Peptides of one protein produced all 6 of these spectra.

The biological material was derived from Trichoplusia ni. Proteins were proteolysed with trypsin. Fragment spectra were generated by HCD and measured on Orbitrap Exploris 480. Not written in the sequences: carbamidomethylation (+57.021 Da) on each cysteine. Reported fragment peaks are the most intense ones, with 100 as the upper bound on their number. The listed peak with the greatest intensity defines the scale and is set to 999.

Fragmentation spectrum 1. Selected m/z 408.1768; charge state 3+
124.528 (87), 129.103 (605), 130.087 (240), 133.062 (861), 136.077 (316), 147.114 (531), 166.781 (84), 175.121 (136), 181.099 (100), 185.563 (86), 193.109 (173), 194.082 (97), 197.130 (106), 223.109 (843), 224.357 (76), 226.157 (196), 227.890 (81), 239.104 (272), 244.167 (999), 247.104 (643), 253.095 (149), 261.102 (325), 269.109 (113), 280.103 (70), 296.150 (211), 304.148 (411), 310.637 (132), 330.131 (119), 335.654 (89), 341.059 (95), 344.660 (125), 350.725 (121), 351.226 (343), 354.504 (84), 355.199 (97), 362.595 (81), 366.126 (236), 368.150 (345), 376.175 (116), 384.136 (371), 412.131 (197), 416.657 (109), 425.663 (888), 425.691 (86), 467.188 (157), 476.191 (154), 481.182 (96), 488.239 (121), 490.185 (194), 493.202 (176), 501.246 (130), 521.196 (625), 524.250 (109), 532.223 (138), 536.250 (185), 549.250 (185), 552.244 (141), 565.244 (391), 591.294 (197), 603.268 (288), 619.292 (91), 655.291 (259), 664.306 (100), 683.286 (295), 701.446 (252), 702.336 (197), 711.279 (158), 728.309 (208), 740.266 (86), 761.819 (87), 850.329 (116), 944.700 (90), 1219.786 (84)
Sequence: HMDHVDDEPK, probability 99%
Labelled peaks:
mz,ion
147.114,y1
244.167,y2
488.239,y4
603.268,y5
702.336,y6
269.109,b2
384.136,b3
521.196,b4
261.102,b4²⁺
310.637,b5²⁺
368.150,b6²⁺
850.329,b7
425.663,b7²⁺
490.185,b8²⁺
129.103,y1-H2O
130.087,y1-NH3
226.157,y2-H2O
355.199,y3-H2O
366.126,b3-H2O
416.657,b7-H2O²⁺
481.182,b8-H2O²⁺
493.202,a4
330.131,internal VDD

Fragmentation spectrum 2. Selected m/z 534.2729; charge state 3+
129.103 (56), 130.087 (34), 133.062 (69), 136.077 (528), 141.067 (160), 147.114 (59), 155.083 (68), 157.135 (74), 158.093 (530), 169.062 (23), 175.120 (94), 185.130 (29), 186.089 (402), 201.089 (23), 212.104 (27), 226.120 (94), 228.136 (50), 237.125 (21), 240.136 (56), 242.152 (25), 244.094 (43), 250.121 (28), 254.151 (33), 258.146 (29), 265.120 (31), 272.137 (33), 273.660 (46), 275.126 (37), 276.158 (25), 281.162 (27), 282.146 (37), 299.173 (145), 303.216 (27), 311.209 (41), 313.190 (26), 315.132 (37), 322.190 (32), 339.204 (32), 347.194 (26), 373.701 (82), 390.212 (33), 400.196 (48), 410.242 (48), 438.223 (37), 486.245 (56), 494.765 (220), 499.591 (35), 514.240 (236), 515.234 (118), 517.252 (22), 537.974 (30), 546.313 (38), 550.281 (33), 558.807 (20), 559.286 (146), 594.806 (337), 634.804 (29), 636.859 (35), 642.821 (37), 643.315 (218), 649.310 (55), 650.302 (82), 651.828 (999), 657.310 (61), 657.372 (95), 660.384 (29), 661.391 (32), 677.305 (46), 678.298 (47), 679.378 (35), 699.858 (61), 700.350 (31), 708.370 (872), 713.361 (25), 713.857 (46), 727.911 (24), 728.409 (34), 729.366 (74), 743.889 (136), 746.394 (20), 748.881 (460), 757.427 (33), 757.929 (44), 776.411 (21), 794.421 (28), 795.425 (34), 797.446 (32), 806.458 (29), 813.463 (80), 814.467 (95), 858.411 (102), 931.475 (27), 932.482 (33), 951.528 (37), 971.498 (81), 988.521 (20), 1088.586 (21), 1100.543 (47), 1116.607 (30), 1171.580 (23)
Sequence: NALNAELEAERQSR, probability 99%
Labelled peaks:
mz,ion
175.120,y1
390.212,y3
546.313,y4
273.660,y4²⁺
746.394,y6
373.701,y6²⁺
438.223,y7²⁺
988.521,y8
494.765,y8²⁺
559.286,y9²⁺
594.806,y10²⁺
651.828,y11²⁺
708.370,y12²⁺
743.889,y13²⁺
186.089,b2
299.173,b3
713.857,b13²⁺
729.366,y6-NH3
858.411,y7-NH3
971.498,y8-NH3
1100.543,y9-NH3
550.281,y9-H2O²⁺
1171.580,y10-NH3
642.821,y11-H2O²⁺
643.315,y11-NH3²⁺
699.858,y12-NH3²⁺
169.062,b2-NH3
281.162,b3-H2O
282.146,b3-NH3
158.093,a2
157.135,internal AL-CO
185.130,internal AL
201.089,internal AE
228.136,internal LN
315.132,internal NAE

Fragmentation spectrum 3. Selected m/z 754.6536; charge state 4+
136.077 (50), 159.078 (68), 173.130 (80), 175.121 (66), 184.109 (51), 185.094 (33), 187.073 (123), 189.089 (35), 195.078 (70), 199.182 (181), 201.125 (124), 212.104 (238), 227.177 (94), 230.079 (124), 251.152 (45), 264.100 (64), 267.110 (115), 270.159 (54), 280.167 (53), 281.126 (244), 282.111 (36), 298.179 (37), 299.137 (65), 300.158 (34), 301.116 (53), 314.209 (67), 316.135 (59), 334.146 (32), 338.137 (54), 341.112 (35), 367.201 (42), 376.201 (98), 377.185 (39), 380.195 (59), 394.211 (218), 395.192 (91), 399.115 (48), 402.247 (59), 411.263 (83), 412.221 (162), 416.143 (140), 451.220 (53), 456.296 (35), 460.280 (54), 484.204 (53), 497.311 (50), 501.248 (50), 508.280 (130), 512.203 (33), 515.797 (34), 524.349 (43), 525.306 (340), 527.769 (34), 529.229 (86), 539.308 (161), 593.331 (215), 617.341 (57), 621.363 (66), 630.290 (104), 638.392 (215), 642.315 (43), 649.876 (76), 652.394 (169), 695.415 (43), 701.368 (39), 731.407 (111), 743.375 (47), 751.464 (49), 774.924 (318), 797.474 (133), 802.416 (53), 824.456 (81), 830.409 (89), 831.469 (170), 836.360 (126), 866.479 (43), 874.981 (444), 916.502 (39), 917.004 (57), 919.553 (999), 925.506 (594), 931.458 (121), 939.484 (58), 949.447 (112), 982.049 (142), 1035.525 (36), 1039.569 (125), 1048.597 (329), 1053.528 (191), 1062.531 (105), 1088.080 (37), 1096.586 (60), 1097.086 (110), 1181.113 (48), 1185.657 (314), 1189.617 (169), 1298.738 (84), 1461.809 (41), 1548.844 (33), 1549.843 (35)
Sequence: NPSLLIGENDLTSLSYLHEPAVLHNLR, probability 99%
Labelled peaks:
mz,ion
175.121,y1
402.247,y3
539.308,y4
270.159,y4²⁺
652.394,y5
751.464,y6
919.553,y8
460.280,y8²⁺
1048.597,y9
1185.657,y10
593.331,y10²⁺
1298.738,y11
649.876,y11²⁺
1461.809,y12
731.407,y12²⁺
1548.844,y13
774.924,y13²⁺
831.469,y14²⁺
874.981,y15²⁺
925.506,y16²⁺
617.341,y16³⁺
982.049,y17²⁺
1039.569,y18²⁺
1096.586,y19²⁺
1189.617,y21²⁺
212.104,b2
299.137,b3
412.221,b4
525.306,b5
638.392,b6
695.415,b7
824.456,b8
1053.528,b10
515.797,y9-H2O²⁺
916.502,y16-H2O²⁺
1088.080,y19-NH3²⁺
1181.113,y21-NH3²⁺
195.078,b2-NH3
281.126,b3-H2O
282.111,b3-NH3
394.211,b4-H2O
395.192,b4-NH3
508.280,b5-NH3
621.363,b6-NH3
1035.525,b10-H2O
184.109,a2
497.311,a5
159.078,internal GE-CO
173.130,internal SL-CO
185.094,internal PS
187.073,internal GE
189.089,internal TS
199.182,internal LL-CO
201.125,internal SL
227.177,internal LL
230.079,internal ND
251.152,internal LH
267.110,internal HE
280.167,internal PSL-H2O
298.179,internal PSL
300.158,internal IGE
301.116,internal GEN
314.209,internal SLL
380.195,internal LHE
411.263,internal PSLL
416.143,internal GEND
451.220,internal SLSY
501.248,internal SYLH
524.349,internal PSLLI
136.077,immonium Y
917.004,y16-H2O²⁺ iso1
1097.086,y19²⁺ iso1
1549.843,y13 iso1

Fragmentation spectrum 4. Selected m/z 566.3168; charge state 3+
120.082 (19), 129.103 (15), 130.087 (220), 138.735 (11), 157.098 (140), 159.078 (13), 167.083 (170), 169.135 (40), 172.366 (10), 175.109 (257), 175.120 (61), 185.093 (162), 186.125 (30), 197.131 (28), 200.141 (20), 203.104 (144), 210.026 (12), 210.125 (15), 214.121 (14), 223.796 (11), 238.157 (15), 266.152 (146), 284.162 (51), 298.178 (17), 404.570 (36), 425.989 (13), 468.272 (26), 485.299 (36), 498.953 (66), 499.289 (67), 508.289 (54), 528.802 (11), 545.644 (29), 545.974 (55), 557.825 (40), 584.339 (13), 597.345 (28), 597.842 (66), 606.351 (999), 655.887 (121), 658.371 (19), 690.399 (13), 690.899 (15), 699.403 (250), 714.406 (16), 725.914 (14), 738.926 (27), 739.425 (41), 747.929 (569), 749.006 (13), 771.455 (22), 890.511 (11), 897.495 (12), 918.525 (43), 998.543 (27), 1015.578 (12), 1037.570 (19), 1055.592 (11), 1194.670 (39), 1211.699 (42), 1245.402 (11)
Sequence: TTPSVPVTSLTQPGRR, probability 99%
Labelled peaks:
mz,ion
175.120,y1
485.299,y4
714.406,y6
1015.578,y9
508.289,y9²⁺
557.825,y10²⁺
1211.699,y11
606.351,y11²⁺
655.887,y12²⁺
699.403,y13²⁺
747.929,y14²⁺
498.953,y14³⁺
203.104,b2
468.272,y4-NH3
897.495,y8-NH3
998.543,y9-NH3
499.289,y9-H2O²⁺
1194.670,y11-NH3
597.345,y11-H2O²⁺
597.842,y11-NH3²⁺
690.399,y13-H2O²⁺
738.926,y14-H2O²⁺
185.093,b2-H2O
175.109,a2
169.135,internal VP-CO
197.131,internal VP
266.152,internal PSV-H2O
284.162,internal PSV
298.178,internal PVT
690.899,y13-H2O²⁺ iso1
739.425,y14-H2O²⁺ iso1

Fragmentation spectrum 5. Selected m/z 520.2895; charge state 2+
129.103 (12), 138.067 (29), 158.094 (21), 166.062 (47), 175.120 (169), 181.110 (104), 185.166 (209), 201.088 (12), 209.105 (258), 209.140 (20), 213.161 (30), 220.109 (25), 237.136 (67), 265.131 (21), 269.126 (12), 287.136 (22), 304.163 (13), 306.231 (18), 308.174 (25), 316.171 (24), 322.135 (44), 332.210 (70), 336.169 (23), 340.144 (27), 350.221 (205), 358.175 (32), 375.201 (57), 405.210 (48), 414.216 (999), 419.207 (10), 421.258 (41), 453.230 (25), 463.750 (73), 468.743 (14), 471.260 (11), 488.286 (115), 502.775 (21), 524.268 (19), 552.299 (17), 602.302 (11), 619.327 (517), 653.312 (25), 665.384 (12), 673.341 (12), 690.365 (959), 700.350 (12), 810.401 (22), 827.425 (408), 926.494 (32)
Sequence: LVHAMLAER, probability 99%
Labelled peaks:
mz,ion
175.120,y1
304.163,y2
375.201,y3
488.286,y4
619.327,y5
690.365,y6
827.425,y7
414.216,y7²⁺
926.494,y8
463.750,y8²⁺
213.161,b2
350.221,b3
421.258,b4
552.299,b5
665.384,b6
158.094,y1-NH3
287.136,y2-NH3
358.175,y3-NH3
471.260,y4-NH3
602.302,y5-NH3
673.341,y6-NH3
810.401,y7-NH3
405.210,y7-H2O²⁺
332.210,b3-H2O
185.166,a2
181.110,internal HA-CO
201.088,internal AE
209.105,internal HA
209.140,internal VH-CO
237.136,internal VH
308.174,internal VHA
316.171,internal AML
340.144,internal HAM
453.230,internal HAML

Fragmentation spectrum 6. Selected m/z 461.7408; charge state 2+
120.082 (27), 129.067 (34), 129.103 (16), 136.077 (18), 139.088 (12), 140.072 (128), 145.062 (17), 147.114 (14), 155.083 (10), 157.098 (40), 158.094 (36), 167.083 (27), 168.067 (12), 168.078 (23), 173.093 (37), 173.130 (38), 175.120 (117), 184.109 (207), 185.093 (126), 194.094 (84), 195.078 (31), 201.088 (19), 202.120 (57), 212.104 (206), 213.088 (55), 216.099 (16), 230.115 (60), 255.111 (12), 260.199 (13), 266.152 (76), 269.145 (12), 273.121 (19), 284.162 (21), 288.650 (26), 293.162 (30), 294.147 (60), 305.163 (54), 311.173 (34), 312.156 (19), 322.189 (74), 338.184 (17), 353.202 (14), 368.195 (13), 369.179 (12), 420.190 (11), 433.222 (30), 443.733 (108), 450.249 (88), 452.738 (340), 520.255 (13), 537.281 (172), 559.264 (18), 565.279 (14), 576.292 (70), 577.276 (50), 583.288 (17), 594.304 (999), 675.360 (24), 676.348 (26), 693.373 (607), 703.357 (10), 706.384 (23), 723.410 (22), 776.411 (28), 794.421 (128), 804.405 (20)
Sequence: QTVGSQFR, probability 99%
Labelled peaks:
mz,ion
175.120,y1
322.189,y2
450.249,y3
537.281,y4
269.145,y4²⁺
594.304,y5
693.373,y6
794.421,y7
230.115,b2
158.094,y1-NH3
305.163,y2-NH3
433.222,y3-NH3
520.255,y4-NH3
576.292,y5-H2O
577.276,y5-NH3
288.650,y5-H2O²⁺
675.360,y6-H2O
676.348,y6-NH3
338.184,y6-H2O²⁺
776.411,y7-H2O
212.104,b2-H2O
213.088,b2-NH3
311.173,b3-H2O
312.156,b3-NH3
368.195,b4-H2O
369.179,b4-NH3
583.288,b6-H2O
202.120,a2
452.738,precursor-H2O²⁺
129.103,internal VG-CO
145.062,internal GS
157.098,internal VG
216.099,internal SQ
255.111,internal GSQ-H2O
273.121,internal GSQ
420.190,internal GSQF
120.082,immonium F

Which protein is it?
Unconventional myosin-Va isoform X1 (LOC113499869, A0A7E5W6V9).